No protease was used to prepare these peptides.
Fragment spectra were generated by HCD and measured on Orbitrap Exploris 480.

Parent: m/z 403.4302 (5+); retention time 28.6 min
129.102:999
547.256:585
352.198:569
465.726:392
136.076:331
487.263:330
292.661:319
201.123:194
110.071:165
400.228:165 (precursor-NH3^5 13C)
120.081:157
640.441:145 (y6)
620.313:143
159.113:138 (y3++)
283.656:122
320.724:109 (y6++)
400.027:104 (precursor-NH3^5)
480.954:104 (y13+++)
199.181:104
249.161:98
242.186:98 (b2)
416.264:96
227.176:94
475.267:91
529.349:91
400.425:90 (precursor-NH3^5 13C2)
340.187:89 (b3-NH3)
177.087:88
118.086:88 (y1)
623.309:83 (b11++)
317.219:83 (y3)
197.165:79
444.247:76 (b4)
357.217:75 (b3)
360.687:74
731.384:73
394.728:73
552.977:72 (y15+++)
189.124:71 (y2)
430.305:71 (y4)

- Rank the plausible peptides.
  KLDSEDKDKEGKPLLKAV
Posterior probability: 99%
Alternative assignments: nothing close